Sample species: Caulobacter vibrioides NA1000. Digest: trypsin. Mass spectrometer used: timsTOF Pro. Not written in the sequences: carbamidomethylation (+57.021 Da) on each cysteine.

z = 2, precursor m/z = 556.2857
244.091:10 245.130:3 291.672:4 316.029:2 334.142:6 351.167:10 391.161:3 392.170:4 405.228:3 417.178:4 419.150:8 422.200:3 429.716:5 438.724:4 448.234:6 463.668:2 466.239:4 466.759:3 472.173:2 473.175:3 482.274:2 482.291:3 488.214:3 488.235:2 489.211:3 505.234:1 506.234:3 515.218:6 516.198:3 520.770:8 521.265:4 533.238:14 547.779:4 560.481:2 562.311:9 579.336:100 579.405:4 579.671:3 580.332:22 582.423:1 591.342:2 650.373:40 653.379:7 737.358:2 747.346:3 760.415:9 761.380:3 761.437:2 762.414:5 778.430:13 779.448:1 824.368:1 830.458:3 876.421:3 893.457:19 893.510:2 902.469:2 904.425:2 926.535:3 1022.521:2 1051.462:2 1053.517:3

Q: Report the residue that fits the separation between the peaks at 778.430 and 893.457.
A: A difference of 115.027 is observed; it matches aspartate (D), residue mass 115.027.

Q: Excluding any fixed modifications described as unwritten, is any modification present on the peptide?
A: No, there is none to report.

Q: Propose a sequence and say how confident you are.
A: AFDQAPGHLR
Probability: 99%

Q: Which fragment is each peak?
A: 244.091 internal DQ, 334.142 b3, 391.161 internal FDQ, 405.228 internal PGHL, 438.724 y8-NH3^2+, 482.291 y4, 515.218 b5-H2O, 520.770 y9^2+, 533.238 b5, 547.779 precursor-NH3^2+, 562.311 y5-NH3, 579.336 y5, 650.373 y6, 778.430 y7, 824.368 b8, 876.421 y8-NH3, 893.457 y8, 1022.521 y9-H2O

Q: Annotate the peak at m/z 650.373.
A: Ion y6 is the peak at m/z 650.373: the last 6 residues (APGHLR), charge 1+.

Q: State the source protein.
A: GST / metaxin-like protein (CCNA_02396, A0A0H3CAC5), residues 122 to 131.

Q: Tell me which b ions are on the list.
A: b3, b5 and b8.

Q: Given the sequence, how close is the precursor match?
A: Against the calculated m/z of 556.2858, the error is -0.2 ppm.